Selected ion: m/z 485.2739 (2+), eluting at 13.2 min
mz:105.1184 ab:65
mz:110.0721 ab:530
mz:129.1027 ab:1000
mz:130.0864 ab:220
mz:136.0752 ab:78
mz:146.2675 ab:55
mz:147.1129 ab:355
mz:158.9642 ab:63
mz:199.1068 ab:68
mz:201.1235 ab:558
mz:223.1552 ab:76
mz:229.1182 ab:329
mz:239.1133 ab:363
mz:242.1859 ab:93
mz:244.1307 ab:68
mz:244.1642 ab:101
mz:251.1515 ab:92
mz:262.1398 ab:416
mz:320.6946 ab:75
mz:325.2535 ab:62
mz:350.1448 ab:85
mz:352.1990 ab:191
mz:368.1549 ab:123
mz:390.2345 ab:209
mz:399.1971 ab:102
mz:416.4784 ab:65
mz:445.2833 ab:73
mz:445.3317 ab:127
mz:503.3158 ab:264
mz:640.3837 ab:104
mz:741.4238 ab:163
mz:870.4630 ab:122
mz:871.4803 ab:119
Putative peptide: VETHLKDK
Conf.: confident, 99%
PTMs: none
Elemental formula: C42H72N12O14
Explained intensity: 85%
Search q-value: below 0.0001
Measured neutral mass: 968.533 Da
Order taken from the database: none
Matched peaks:
mz:105.1184 ab:65 <?>
mz:110.0721 ab:530 <immonium H>
mz:129.1027 ab:1000 <y1-H2O+>
mz:130.0864 ab:220 <y1-NH3+>
mz:136.0752 ab:78 <?>
mz:146.2675 ab:55 <?>
mz:147.1129 ab:355 <y1+>
mz:158.9642 ab:63 <?>
mz:199.1068 ab:68 <?>
mz:201.1235 ab:558 <a2+>
mz:223.1552 ab:76 <internal HL-CO>
mz:229.1182 ab:329 <b2+>
mz:239.1133 ab:363 <internal TH>
mz:242.1859 ab:93 <internal LK>
mz:244.1307 ab:68 <y2-H2O+>
mz:244.1642 ab:101 <?>
mz:251.1515 ab:92 <internal HL>
mz:262.1398 ab:416 <y2+>
mz:320.6946 ab:75 <y5++>
mz:325.2535 ab:62 <?>
mz:350.1448 ab:85 <internal ETH-H2O>
mz:352.1990 ab:191 <internal THL>
mz:368.1549 ab:123 <internal ETH>
mz:390.2345 ab:209 <y3+>
mz:399.1971 ab:102 <?>
mz:416.4784 ab:65 <?>
mz:445.2833 ab:73 <?>
mz:445.3317 ab:127 <?>
mz:503.3158 ab:264 <y4+>
mz:640.3837 ab:104 <y5+>
mz:741.4238 ab:163 <y6+>
mz:870.4630 ab:122 <y7+>
mz:871.4803 ab:119 <?>

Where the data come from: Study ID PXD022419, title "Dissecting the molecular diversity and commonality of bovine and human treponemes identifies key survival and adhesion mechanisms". Sample details: material: cell pellet. The digesting enzyme was trypsin. Data acquired on Q Exactive.